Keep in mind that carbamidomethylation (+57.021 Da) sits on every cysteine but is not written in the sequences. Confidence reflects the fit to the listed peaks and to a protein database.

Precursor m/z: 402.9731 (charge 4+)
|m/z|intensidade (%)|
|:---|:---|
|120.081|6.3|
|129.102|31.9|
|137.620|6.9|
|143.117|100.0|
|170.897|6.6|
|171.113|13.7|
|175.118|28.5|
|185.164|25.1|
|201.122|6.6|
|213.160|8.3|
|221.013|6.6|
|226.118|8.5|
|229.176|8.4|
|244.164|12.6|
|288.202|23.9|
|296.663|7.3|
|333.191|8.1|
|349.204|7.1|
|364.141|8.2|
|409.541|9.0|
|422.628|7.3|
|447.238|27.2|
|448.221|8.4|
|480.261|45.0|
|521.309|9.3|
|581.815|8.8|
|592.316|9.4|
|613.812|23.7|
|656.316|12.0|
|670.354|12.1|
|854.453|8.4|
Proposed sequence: GIVLDKEVVHAGM(+15.99)PK
How sure: high
Calculated mass: 1607.8705 Da; Matched intensity: 70%; Backbone bonds with an ion: 7 of 14; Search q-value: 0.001; Source protein: Archaeal thermosome (ths5, A0A060HJE7); Location: 223-237; Species: Nitrososphaera viennensis; Observed mass: 1607.863 Da
Annotation: 129.102: y1-H2O+; 143.117: a2+; 171.113: b2+; 185.164: internal-IV-CO; 213.160: internal-IV; 244.164: y2+; 409.541: y11+++; 447.238: y12+++; 448.221: y4+; 480.261: y13+++; 581.815: y11-CH4SO++; 592.316: y6-CH4SO+; 613.812: y11++; 656.316: y6+; 670.354: y12++; 854.453: y8+

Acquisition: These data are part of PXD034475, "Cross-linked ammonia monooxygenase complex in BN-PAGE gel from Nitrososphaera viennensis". This sample is of Nitrososphaera viennensis EN76 origin. Experimental condition: strain: EN76; material: membrane protein complex (ammonia monooxygenase band); treatment: DSSO cross-linking; medium: freshwater medium with ammonium chloride and pyruvate, continuous culture; extract: DDM membrane extract, BN-PAGE band 7. Proteolytic enzyme: trypsin. Run on Q Exactive HF, fragmented with HCD.